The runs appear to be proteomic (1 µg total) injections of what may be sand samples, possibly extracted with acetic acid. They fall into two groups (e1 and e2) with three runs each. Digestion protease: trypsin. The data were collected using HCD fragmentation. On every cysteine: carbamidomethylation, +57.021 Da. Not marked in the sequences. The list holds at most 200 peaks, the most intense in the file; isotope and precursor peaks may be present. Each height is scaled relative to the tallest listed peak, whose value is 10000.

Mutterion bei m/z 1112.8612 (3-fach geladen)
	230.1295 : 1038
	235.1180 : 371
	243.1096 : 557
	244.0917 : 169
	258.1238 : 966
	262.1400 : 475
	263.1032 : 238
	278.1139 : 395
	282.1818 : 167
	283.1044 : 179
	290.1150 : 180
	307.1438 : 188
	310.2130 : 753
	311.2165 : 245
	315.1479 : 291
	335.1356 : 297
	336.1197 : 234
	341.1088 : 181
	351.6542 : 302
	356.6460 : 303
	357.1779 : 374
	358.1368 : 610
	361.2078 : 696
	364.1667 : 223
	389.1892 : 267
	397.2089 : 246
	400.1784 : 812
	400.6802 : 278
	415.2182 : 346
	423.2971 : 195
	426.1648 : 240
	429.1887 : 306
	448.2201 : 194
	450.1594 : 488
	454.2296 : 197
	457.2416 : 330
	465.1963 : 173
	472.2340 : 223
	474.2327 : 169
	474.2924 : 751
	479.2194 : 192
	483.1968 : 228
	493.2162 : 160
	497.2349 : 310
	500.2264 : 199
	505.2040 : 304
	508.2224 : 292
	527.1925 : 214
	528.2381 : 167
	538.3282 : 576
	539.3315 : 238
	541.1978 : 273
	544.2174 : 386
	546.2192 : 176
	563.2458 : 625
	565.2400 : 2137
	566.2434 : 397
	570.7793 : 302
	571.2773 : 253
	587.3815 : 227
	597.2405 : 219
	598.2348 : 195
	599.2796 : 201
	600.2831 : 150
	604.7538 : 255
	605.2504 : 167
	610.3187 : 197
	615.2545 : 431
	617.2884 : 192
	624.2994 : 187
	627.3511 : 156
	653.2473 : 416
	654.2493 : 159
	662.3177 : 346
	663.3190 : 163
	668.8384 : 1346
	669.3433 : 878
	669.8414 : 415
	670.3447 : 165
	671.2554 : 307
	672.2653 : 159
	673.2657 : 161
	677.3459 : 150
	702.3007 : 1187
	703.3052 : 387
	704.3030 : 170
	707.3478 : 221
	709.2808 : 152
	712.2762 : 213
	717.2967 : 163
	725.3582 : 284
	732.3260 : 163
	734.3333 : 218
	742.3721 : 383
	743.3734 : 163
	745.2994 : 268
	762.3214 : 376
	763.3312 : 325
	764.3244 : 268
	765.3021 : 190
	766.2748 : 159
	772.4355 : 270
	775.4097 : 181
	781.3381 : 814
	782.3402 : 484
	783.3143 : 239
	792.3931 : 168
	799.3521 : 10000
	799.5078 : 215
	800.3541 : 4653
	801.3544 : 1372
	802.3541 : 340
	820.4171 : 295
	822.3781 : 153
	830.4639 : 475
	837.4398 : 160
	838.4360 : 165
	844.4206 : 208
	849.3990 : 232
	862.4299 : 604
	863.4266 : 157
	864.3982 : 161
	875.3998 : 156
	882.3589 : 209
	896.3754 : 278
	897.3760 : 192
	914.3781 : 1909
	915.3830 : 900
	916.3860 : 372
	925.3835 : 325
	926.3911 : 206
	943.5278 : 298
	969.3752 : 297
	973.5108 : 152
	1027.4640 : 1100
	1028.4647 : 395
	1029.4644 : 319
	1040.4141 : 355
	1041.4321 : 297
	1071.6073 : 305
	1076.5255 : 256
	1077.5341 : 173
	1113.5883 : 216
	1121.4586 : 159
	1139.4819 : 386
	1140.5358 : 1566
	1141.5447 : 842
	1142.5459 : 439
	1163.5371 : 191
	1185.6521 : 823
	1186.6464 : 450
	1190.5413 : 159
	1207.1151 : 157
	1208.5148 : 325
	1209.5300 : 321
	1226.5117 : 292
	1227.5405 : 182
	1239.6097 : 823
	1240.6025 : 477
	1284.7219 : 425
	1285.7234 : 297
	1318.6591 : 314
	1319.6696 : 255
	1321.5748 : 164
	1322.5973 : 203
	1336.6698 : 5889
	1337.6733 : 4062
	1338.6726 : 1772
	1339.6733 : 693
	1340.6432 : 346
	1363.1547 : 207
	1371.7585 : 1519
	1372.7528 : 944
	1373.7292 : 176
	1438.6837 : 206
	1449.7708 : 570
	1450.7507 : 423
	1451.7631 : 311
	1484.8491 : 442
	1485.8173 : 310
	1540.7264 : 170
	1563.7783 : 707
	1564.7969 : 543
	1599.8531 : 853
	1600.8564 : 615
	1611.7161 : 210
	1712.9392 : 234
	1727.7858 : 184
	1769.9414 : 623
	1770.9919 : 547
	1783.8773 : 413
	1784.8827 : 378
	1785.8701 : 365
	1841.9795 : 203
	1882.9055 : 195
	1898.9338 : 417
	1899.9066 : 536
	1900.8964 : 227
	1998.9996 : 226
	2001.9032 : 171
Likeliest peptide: AWGGQDFYDVSLVDGYNLPVLIDPHGGSGCK
Reliability: 99%
Modifications: only the fixed ones
Molecular formula: C150H218N38O47S
Monoisotopic mass: 3335.5557 Da
Backbone bonds with an ion: 23 of 30
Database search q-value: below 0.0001
Order not fixed by the main ion series: A1-W2, G4-Q5, L12-D14, G15-Y16, G27-S28, C30-K31
Labelled peaks: [(230.1295, "a2"), (235.1180, "PH internal"), (243.1096, "GGQ internal"), (244.0917, "QD internal"), (258.1238, "b2"), (263.1032, "DF internal"), (278.1139, "YN internal"), (290.1150, "y2-NH3"), (307.1438, "y2"), (310.2130, "LPV internal"), (311.2165, "LPV internal M+1"), (315.1479, "b3"), (335.1356, "GYN internal"), (336.1197, "DGY internal"), (351.6542, "y7 2+"), (358.1368, "GGQD internal"), (364.1667, "y3"), (400.1784, "y8 2+"), (400.6802, "y8 2+ M+1"), (415.2182, "DVSL internal"), (423.2971, "LPVL internal"), (426.1648, "DFY internal"), (429.1887, "WGGQ internal"), (448.2201, "GYNL internal"), (450.1594, "DGYN internal"), (465.1963, "YDVS internal"), (472.2340, "a5"), (483.1968, "b5-NH3"), (493.2162, "PHGGSG internal"), (500.2264, "b5"), (508.2224, "y5"), (538.3282, "PVLID internal"), (539.3315, "PVLID internal M+1"), (541.1978, "DFYD internal"), (565.2400, "y6"), (566.2434, "y6 M+1"), (570.7793, "y11 2+"), (571.2773, "y11 2+ M+1"), (597.2405, "b6-H2O"), (615.2545, "b6"), (668.8384, "y13 2+"), (669.3433, "y13 2+ M+1"), (669.8414, "y13 2+ M+2"), (670.3447, "y13 2+ M+3"), (702.3007, "y7"), (703.3052, "y7 M+1"), (704.3030, "y7 M+2"), (745.2994, "b7-NH3"), (762.3214, "b7"), (763.3312, "b7 M+1"), (781.3381, "y8-H2O"), (782.3402, "y8-H2O M+1"), (799.3521, "y8"), (800.3541, "y8 M+1"), (801.3544, "y8 M+2"), (802.3541, "y8 M+3"), (896.3754, "y9-H2O"), (897.3760, "y9-H2O M+1"), (914.3781, "y9"), (915.3830, "y9 M+1"), (916.3860, "y9 M+2"), (925.3835, "b8"), (926.3911, "b8 M+1"), (1027.4640, "y10"), (1028.4647, "y10 M+1"), (1029.4644, "y10 M+2"), (1040.4141, "b9"), (1121.4586, "b10-H2O"), (1139.4819, "b10"), (1140.5358, "y11"), (1141.5447, "y11 M+1"), (1142.5459, "y11 M+2"), (1208.5148, "b11-H2O"), (1226.5117, "b11"), (1239.6097, "y12"), (1240.6025, "y12 M+1"), (1318.6591, "y13-H2O"), (1319.6696, "y13-H2O M+1"), (1321.5748, "b12-H2O"), (1336.6698, "y13"), (1337.6733, "y13 M+1"), (1338.6726, "y13 M+2"), (1339.6733, "y13 M+3"), (1449.7708, "y14"), (1563.7783, "y15"), (1783.8773, "y17"), (1784.8827, "y17 M+1")]
Probably co-isolated: TIGNAGLDISVNQLNEIIVDK/2 at m/z 1113.61, with y2 262.1400, y3 361.2078, b5 457.2416, y4 474.2924, y5 587.3815, b7 627.3511, b8 742.3721, y7 830.4639, y9 1071.6073, y10 1185.6521, y11 1284.7219, y12 1371.7585, y14 1599.8531, y15 1712.9392